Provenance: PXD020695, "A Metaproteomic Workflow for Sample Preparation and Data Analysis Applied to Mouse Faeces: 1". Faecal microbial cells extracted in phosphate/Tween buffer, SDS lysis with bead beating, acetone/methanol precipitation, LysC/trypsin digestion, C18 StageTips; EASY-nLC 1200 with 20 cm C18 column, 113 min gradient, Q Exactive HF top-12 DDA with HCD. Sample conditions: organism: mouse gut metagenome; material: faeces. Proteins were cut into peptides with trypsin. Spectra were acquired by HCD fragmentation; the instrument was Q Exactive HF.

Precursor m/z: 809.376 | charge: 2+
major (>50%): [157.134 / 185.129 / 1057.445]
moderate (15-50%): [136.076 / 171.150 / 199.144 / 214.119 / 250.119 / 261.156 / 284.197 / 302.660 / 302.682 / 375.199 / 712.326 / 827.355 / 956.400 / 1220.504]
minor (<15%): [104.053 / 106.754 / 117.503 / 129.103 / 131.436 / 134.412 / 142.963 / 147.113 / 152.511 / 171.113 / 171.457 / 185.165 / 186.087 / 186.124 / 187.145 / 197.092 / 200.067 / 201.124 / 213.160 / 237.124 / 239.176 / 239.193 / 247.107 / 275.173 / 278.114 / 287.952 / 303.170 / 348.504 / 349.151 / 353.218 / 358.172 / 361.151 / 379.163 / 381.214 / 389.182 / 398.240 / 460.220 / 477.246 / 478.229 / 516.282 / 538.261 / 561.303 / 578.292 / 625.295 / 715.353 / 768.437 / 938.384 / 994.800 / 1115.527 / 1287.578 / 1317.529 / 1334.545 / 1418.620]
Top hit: ALVNYTEDSSYNGGK
Chance of being right: 99%
Alternative assignments: n/a
Modifications: none
Share of listed intensity explained: 68%
Cleavages seen: 12 of 14
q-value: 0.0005
Observed mass: 1616.737 Da
Order not shown by the fragments: A1-L2
What each peak is: 147.113 y1, 261.156 y3, 375.199 y4, 538.261 y5, 625.295 y6, 712.326 y7, 827.355 y8, 956.400 y9, 1057.445 y10, 1220.504 y11, 1334.545 y12, 185.129 b2, 284.197 b3, 398.240 b4, 561.303 b5, 129.103 y1-H2O, 186.124 y2-H2O, 358.172 y4-NH3, 938.384 y9-H2O, 1317.529 y12-NH3, 381.214 b4-NH3, 157.134 a2, 185.165 internal LV-CO, 213.160 internal LV, 214.119 internal VN, 250.119 internal NY-CO, 278.114 internal NY, 361.151 internal NYT-H2O, 379.163 internal NYT, 478.229 internal VNYT, 136.076 imm(Y)